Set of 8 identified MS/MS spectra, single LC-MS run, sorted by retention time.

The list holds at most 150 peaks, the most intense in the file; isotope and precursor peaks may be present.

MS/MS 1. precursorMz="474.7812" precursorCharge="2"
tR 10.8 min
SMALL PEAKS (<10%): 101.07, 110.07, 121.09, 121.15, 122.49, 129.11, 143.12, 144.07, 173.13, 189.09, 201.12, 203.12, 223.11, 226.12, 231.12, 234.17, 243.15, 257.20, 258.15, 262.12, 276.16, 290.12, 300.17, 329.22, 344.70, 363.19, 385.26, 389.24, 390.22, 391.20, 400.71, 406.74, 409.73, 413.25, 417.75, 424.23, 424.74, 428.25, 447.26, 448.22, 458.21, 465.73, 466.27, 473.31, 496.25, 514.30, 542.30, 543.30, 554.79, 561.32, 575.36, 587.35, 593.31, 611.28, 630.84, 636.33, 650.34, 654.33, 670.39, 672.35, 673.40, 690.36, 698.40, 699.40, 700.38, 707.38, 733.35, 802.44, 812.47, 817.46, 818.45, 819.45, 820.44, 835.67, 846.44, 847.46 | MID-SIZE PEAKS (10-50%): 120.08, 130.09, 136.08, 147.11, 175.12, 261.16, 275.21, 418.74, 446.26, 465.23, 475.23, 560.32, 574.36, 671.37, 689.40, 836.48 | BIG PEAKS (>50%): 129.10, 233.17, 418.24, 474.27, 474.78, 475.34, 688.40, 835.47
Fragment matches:
- 147.11: y(1)
- 276.16: y(2)
- 446.26: y(4)
- 574.36: y(5)
- 688.40: y(6)
- 344.70: y(6)(2+)
- 835.47: y(7)
- 418.24: y(7)(2+)
- 261.16: b(2)
- 560.32: b(5)
- 673.40: b(6)
- 802.44: b(7)
- 129.10: y(1)-H2O
- 130.09: y(1)-NH3
- 258.15: y(2)-H2O
- 428.25: y(4)-H2O
- 670.39: y(6)-H2O
- 671.37: y(6)-NH3
- 817.46: y(7)-H2O
- 818.45: y(7)-NH3
- 409.73: y(7)-NH3(2+)
- 243.15: b(2)-H2O
- 233.17: a(2)
- 466.27: p-NH3(2+)
- 474.78: p(2+)
- 300.17: NKG internal
- 413.25: NKGL internal
- 120.08: immonium F
- 121.09: immonium F isotope
- 234.17: a(2) isotope
- 418.74: y(7)(2+) isotope
- 447.26: y(4) isotope
- 575.36: y(5) isotope
- 819.45: y(7)-NH3 isotope
- 836.48: y(7) isotope
Putative peptide: IFNKGLEK, good; else IFNKGIEK, speculative
I/L variants: identical fragment masses.
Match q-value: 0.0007

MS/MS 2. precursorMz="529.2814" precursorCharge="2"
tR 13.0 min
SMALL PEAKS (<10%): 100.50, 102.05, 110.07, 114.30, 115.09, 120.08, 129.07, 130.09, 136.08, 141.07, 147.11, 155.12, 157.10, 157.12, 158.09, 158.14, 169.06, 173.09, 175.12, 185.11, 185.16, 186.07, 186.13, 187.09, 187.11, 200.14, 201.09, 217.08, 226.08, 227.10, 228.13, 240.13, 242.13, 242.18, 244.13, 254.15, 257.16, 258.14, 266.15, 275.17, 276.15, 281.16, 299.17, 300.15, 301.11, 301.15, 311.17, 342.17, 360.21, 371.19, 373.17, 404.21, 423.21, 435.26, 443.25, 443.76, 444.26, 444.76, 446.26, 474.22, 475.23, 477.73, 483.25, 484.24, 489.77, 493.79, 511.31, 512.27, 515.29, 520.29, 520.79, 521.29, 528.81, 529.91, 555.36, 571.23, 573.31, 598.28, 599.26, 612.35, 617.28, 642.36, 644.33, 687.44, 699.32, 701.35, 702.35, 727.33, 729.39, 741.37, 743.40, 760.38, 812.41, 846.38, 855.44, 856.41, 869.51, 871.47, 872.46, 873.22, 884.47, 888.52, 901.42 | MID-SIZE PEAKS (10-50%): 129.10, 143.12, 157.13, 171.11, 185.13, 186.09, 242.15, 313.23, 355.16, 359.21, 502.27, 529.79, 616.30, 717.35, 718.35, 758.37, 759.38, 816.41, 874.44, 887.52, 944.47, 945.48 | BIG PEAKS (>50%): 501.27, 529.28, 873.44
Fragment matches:
- 147.11: y(1)
- 275.17: y(2)
- 501.27: y(4)
- 616.30: y(5)
- 717.35: y(6)
- 816.41: y(7)
- 873.44: y(8)
- 944.47: y(9)
- 185.13: b(2)
- 242.15: b(3)
- 129.10: y(1)-H2O
- 130.09: y(1)-NH3
- 257.16: y(2)-H2O
- 258.14: y(2)-NH3
- 483.25: y(4)-H2O
- 484.24: y(4)-NH3
- 598.28: y(5)-H2O
- 856.41: y(8)-NH3
- 157.13: a(2)
- 529.28: p(2+)
- 129.07: AG internal
- 157.10: GV internal
- 217.08: TD internal
- 227.10: PE internal
- 228.13: AGV internal
- 355.16: PEQ internal
- 373.17: GVTD internal
- 102.05: immonium E
- 158.14: a(2) isotope
- 502.27: y(4) isotope
- 529.79: p(2+) isotope
- 718.35: y(6) isotope
- 874.44: y(8) isotope
- 945.48: y(9) isotope
Putative peptide: LAGVTDPEQK, firm
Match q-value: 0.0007

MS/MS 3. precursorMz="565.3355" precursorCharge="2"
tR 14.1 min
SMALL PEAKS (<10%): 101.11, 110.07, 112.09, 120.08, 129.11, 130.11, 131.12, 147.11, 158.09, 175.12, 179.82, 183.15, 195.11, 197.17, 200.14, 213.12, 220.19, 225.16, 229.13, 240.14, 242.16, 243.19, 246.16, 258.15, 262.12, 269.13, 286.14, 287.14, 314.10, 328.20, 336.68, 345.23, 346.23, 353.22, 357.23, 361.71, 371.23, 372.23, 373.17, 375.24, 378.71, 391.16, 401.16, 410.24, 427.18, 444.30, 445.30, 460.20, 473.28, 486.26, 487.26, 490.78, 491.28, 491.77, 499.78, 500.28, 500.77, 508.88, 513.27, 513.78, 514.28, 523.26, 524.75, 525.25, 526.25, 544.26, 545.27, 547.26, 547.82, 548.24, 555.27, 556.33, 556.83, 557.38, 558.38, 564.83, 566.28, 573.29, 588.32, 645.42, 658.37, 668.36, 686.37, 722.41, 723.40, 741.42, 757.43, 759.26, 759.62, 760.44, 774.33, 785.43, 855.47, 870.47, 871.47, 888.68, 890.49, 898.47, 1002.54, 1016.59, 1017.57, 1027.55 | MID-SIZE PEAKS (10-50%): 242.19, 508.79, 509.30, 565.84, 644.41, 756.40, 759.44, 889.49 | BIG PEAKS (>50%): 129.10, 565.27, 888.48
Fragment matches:
- 175.12: y(1)
- 246.16: y(2)
- 345.23: y(3)
- 444.30: y(4)
- 557.38: y(5)
- 644.41: y(6)
- 759.44: y(7)
- 888.48: y(8)
- 1016.59: y(9)
- 508.79: y(9)(2+)
- 242.19: b(2)
- 371.23: b(3)
- 486.26: b(4)
- 573.29: b(5)
- 158.09: y(1)-NH3
- 229.13: y(2)-NH3
- 328.20: y(3)-NH3
- 870.47: y(8)-H2O
- 500.28: y(9)-NH3(2+)
- 225.16: b(2)-NH3
- 353.22: b(3)-H2O
- 668.36: b(6)-H2O
- 556.33: p-H2O(2+)
- 240.14: KE-H2O internal
- 258.15: KE internal
- 373.17: KED internal
- 101.11: immonium K
- 112.09: immonium R-NH3
- 129.11: immonium R
- 243.19: b(2) isotope
- 346.23: y(3) isotope
- 372.23: b(3) isotope
- 445.30: y(4) isotope
- 487.26: b(4) isotope
- 509.30: y(9)(2+) isotope
- 556.83: p-H2O(2+) isotope
- 645.42: y(6) isotope
- 760.44: y(7) isotope
- 871.47: y(8)-H2O isotope
- 889.49: y(8) isotope
- 890.49: y(8) 2nd isotope
Putative peptide: LKEDSIVVAR, firm
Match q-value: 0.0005
Probable co-eluting peptide: KFVPADGGLAR (2+), giving b(3) 375.24, y(5) 473.28, y(8) 756.40, y(9) 855.47, y(10) 1002.54

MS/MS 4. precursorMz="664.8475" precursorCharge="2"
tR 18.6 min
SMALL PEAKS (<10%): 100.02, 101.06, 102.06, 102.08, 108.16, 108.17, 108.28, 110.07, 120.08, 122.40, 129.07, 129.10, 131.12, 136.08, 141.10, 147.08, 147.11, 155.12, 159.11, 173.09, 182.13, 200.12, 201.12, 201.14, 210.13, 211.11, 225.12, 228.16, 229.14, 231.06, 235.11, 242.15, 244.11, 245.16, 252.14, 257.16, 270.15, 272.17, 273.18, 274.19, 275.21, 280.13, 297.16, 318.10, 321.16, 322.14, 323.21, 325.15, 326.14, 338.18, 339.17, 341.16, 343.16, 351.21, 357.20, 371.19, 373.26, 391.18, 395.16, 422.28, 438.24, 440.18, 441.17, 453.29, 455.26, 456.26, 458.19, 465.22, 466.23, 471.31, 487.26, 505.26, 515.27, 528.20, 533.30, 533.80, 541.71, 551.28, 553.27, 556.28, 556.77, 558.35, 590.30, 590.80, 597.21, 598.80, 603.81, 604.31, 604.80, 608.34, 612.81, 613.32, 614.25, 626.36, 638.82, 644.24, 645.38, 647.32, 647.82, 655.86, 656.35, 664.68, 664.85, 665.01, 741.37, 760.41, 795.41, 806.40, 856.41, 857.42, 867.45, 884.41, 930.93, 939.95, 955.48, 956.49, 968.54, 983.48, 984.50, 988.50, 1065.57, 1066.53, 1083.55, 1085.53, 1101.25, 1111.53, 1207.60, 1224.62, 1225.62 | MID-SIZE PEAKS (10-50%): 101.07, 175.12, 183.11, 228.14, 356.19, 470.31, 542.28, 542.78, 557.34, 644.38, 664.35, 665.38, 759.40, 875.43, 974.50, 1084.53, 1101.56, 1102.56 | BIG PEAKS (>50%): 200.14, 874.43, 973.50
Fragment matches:
- 175.12: y(1)
- 274.19: y(2)
- 470.31: y(4)
- 557.34: y(5)
- 644.38: y(6)
- 759.40: y(7)
- 874.43: y(8)
- 973.50: y(9)
- 1101.56: y(10)
- 551.28: y(10)(2+)
- 228.14: b(2)
- 356.19: b(3)
- 455.26: b(4)
- 257.16: y(2)-NH3
- 453.29: y(4)-NH3
- 626.36: y(6)-H2O
- 856.41: y(8)-H2O
- 955.48: y(9)-H2O
- 1083.55: y(10)-H2O
- 1084.53: y(10)-NH3
- 542.28: y(10)-H2O(2+)
- 210.13: b(2)-H2O
- 211.11: b(2)-NH3
- 338.18: b(3)-H2O
- 339.17: b(3)-NH3
- 200.14: a(2)
- 231.06: DD internal
- 242.15: LQ internal
- 318.10: DDS internal
- 343.16: QVD internal
- 371.19: SSPV internal
- 458.19: QVDD internal
- 101.07: immonium Q
- 102.08: immonium Q isotope
- 201.14: a(2) isotope
- 229.14: b(2) isotope
- 357.20: b(3) isotope
- 456.26: b(4) isotope
- 471.31: y(4) isotope
- 542.78: y(10)-H2O(2+) isotope
- 558.35: y(5) isotope
- 645.38: y(6) isotope
- 760.41: y(7) isotope
- 857.42: y(8)-H2O isotope
- 875.43: y(8) isotope
- 956.49: y(9)-H2O isotope
- 974.50: y(9) isotope
- 1085.53: y(10)-NH3 isotope
- 1102.56: y(10) isotope
Putative peptide: NLQVDDSSPVVR, firm
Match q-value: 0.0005

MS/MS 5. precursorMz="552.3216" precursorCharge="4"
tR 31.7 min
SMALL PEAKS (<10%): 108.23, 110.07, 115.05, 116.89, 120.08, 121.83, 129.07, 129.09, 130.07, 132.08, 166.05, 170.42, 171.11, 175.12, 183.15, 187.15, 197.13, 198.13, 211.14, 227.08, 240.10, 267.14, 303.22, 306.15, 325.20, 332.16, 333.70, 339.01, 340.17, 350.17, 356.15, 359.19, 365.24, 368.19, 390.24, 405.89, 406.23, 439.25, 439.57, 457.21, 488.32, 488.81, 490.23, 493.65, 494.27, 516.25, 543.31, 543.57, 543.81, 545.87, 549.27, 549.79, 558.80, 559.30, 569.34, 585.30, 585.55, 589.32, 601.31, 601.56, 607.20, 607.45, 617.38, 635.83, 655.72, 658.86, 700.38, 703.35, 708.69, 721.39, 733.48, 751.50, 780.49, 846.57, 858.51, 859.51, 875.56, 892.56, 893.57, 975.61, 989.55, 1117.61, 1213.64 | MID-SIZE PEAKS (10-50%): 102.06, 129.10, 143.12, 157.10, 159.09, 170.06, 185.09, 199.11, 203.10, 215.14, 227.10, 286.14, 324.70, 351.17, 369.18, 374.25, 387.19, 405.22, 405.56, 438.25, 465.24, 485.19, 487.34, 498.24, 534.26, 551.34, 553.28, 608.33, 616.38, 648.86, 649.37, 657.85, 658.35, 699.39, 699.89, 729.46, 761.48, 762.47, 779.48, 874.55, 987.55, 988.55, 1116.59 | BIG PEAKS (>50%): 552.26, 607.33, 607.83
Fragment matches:
- 175.12: y(1)
- 303.22: y(2)
- 374.25: y(3)
- 487.34: y(4)
- 616.38: y(5)
- 729.46: y(6)
- 365.24: y(6)(2+)
- 858.51: y(7)
- 987.55: y(8)
- 494.27: y(8)(2+)
- 1116.59: y(9)
- 558.80: y(9)(2+)
- 1213.64: y(10)
- 607.33: y(10)(2+)
- 405.22: y(10)(3+)
- 657.85: y(11)(2+)
- 569.34: b(5)
- 333.70: b(6)(2+)
- 779.48: b(7)
- 390.24: b(7)(2+)
- 892.56: b(8)
- 549.79: y(9)-H2O(2+)
- 438.25: b(4)-H2O
- 324.70: b(6)-H2O(2+)
- 761.48: b(7)-H2O
- 874.55: b(8)-H2O
- 975.61: b(9)-H2O
- 102.06: a(1)
- 215.14: a(2)
- 143.12: IG-CO internal
- 171.11: IG internal
- 183.15: IP-CO internal
- 199.11: TP internal
- 211.14: IP internal
- 227.10: PE internal
- 356.15: PEE internal
- 485.19: PEEE internal
- 325.20: b(6)-H2O(2+) isotope
- 405.56: y(10)(3+) isotope
- 405.89: y(10)(3+) 2nd isotope
- 406.23: y(10)(3+) 3rd isotope
- 559.30: y(9)(2+) isotope
- 607.83: y(10)(2+) isotope
- 608.33: y(10)(2+) 2nd isotope
- 617.38: y(5) isotope
- 658.35: y(11)(2+) isotope
- 658.86: y(11)(2+) 2nd isotope
- 780.49: b(7) isotope
- 859.51: y(7) isotope
- 875.56: b(8)-H2O isotope
- 893.57: b(8) isotope
- 988.55: y(8) isotope
- 989.55: y(8) 2nd isotope
Putative peptide: EIGRIPLLTPEEEIELAKR, firm
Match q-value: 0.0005

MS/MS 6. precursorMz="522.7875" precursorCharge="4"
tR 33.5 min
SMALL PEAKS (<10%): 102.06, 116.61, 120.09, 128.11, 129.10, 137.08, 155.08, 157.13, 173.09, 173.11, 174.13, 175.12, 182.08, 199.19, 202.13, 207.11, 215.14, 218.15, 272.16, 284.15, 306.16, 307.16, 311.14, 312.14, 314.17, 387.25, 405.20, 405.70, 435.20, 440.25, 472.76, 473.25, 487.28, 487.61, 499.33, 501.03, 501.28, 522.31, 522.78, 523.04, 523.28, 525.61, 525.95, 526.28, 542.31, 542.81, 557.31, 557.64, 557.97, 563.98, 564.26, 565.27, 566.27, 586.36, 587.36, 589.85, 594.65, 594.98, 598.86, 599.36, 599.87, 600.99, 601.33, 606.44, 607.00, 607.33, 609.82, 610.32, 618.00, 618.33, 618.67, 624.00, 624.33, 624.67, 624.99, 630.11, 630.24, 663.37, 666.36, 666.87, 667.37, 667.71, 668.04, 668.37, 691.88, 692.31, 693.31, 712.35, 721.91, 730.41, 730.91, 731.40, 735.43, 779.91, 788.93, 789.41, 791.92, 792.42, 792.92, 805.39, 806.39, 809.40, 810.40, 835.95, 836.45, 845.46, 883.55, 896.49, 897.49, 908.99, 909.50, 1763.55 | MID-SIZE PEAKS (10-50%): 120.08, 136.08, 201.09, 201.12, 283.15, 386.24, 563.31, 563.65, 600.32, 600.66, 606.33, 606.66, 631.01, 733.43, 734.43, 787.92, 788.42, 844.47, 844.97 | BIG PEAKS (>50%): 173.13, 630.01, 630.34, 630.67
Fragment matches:
- 175.12: y(1)
- 306.16: y(2)
- 435.20: y(3)
- 692.31: y(5)
- 805.39: y(6)
- 609.82: y(9)(2+)
- 666.36: y(10)(2+)
- 730.41: y(11)(2+)
- 487.28: y(11)(3+)
- 787.92: y(12)(2+)
- 525.61: y(12)(3+)
- 844.47: y(13)(2+)
- 563.31: y(13)(3+)
- 908.99: y(14)(2+)
- 606.33: y(14)(3+)
- 630.01: y(15)(3+)
- 472.76: y(15)(4+)
- 501.03: y(16)(4+)
- 201.12: b(2)
- 272.16: b(3)
- 835.95: y(13)-NH3(2+)
- 173.13: a(2)
- 173.09: AE-CO internal
- 201.09: AE internal
- 314.17: LAE internal
- 102.06: immonium E
- 174.13: a(2) isotope
- 202.13: b(2) isotope
- 307.16: y(2) isotope
- 487.61: y(11)(3+) isotope
- 501.28: y(16)(4+) isotope
- 525.95: y(12)(3+) isotope
- 526.28: y(12)(3+) 2nd isotope
- 563.65: y(13)(3+) isotope
- 563.98: y(13)(3+) 2nd isotope
- 606.66: y(14)(3+) isotope
- 607.00: y(14)(3+) 2nd isotope
- 607.33: y(14)(3+) 3rd isotope
- 610.32: y(9)(2+) isotope
- 630.34: y(15)(3+) isotope
- 630.67: y(15)(3+) 2nd isotope
- 631.01: y(15)(3+) 3rd isotope
- 666.87: y(10)(2+) isotope
- 667.37: y(10)(2+) 2nd isotope
- 730.91: y(11)(2+) isotope
- 788.42: y(12)(2+) isotope
- 788.93: y(12)(2+) 2nd isotope
- 806.39: y(6) isotope
- 836.45: y(13)-NH3(2+) isotope
- 844.97: y(13)(2+) isotope
- 845.46: y(13)(2+) 2nd isotope
- 909.50: y(14)(2+) isotope
Putative peptide: SLAELDKLREKLQEEMR, firm
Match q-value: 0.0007

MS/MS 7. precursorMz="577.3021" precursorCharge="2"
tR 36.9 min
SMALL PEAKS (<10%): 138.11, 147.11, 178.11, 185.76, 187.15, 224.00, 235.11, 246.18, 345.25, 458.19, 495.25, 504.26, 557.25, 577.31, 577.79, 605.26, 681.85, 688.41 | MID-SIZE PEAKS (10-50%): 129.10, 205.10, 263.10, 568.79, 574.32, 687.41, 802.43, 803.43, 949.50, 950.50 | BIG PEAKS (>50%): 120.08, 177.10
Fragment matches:
- 147.11: y(1)
- 246.18: y(2)
- 345.25: y(3)
- 574.32: y(5)
- 687.41: y(6)
- 802.43: y(7)
- 949.50: y(8)
- 205.10: b(2)
- 129.10: y(1)-H2O
- 177.10: a(2)
- 568.79: p-NH3(2+)
- 235.11: FD-CO internal
- 263.10: FD internal
- 458.19: DIND internal
- 120.08: immonium F
- 178.11: a(2) isotope
- 688.41: y(6) isotope
- 803.43: y(7) isotope
- 950.50: y(8) isotope
Putative peptide: GFFDINDVVK, firm
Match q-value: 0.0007

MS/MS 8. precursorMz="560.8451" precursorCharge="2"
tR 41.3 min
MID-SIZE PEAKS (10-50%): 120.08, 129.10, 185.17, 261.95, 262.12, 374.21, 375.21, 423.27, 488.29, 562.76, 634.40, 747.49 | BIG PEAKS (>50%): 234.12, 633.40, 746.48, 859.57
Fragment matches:
- 423.27: y(3)
- 633.40: y(5)
- 746.48: y(6)
- 859.57: y(7)
- 262.12: b(2)
- 375.21: b(3)
- 488.29: b(4)
- 129.10: y(1)-H2O
- 234.12: a(2)
- 374.21: PIY internal
- 120.08: immonium F
- 634.40: y(5) isotope
- 747.49: y(6) isotope
Putative peptide: NFILPIYLK, firm
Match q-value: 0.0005

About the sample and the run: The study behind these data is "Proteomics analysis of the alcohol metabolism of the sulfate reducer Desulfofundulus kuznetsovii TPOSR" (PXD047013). Derived from Desulfofundulus sp. TPOSR. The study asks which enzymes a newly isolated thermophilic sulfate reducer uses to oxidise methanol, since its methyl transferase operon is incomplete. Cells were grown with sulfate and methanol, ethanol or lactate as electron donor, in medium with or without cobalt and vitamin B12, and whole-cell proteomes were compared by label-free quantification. Conditions of this sample: strain: TPOSR (DSM 110707); genome: GCF_011393055.1; material: cells; treatment: methanol (20 mM) as electron donor; time: mid-exponential phase. The digestion used trypsin. Acquisition details: instrument Orbitrap Exploris 480, fragmentation HCD.